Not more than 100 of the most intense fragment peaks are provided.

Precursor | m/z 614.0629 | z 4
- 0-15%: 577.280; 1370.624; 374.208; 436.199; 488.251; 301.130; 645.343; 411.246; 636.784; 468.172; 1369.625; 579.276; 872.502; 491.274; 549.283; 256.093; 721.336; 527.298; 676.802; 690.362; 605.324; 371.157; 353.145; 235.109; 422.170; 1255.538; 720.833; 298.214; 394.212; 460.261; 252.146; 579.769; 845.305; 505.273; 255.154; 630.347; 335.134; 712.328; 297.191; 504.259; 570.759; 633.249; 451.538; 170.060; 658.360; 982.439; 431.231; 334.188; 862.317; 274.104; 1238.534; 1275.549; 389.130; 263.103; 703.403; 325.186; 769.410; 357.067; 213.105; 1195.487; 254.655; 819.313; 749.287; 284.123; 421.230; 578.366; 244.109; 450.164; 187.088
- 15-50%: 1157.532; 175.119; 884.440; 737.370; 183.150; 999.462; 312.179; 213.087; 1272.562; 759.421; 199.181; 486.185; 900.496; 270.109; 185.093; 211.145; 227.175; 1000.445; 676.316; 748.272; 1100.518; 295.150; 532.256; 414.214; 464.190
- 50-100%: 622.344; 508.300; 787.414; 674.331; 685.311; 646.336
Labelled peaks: y1 = 175.119; a2 = 183.150; internal PD-CO = 185.093; internal LL-CO = 199.181; b2 = 211.145; internal PD = 213.087; internal LL = 227.175; internal DF-CO = 235.109; internal GW = 244.109; y4²⁺ = 254.655; internal DGT-H2O = 256.093; internal DF = 263.103; internal PDG = 270.109; internal DGT = 274.104; internal APD = 284.123; y2-NH3 = 295.150; internal LLA = 298.214; internal GGW = 301.130; y2 = 312.179; internal PVH = 334.188; internal PDGT = 371.157; b3 = 374.208; internal DGTD = 389.130; y3 = 411.246; internal GGWL = 414.214; b4 = 431.231; internal YGGW = 464.190; internal PDGTD = 486.185; b5 = 488.251; y4-NH3 = 491.274; y4 = 508.300; y10-NH3²⁺ = 570.759; y10²⁺ = 579.276; y5 = 622.344; internal PDGTDF = 633.249; y11²⁺ = 636.784; a6 = 646.336; b6 = 674.331; y12-NH3²⁺ = 676.802; y12²⁺ = 685.311; y13²⁺ = 720.833; y13²⁺ iso1 = 721.336; y6 = 737.370; a7 = 759.421; b7-H2O = 769.410; b7 = 787.414; a8 = 872.502; y7 = 884.440; b8 = 900.496; y8-NH3 = 982.439; y8 = 999.462; y9 = 1100.518; y10 = 1157.532; y11-NH3 = 1255.538; y11 = 1272.562; y12 = 1369.625; y12 iso1 = 1370.624
Proposed sequence: PIYGGWLLLAPDGTDFDNPVHR
Confidence in the match: 99%
Modifications: none
Elemental formula: C114H165N29O32
Calculated mass: 2452.2175 Da
Precursor error: +2.0 ppm
Share of listed intensity explained: 82%
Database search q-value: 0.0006
Source protein: Myosin phosphatase Rho-interacting protein (MPRIP, Q6WCQ1)
Protein positions: 44-65
Precursor neutral mass: 2452.222 Da
Order not shown by the fragments: P1-I2

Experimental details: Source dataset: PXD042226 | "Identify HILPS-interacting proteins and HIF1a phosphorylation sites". The sample was taken from Homo sapiens. Sample details: material: in vitro kinase reaction (recombinant GST-HIF1a); treatment: kinase: PLK1 T210D (active). Digested with trypsin. The measurements used Q Exactive as the mass spectrometer and HCD for fragmentation.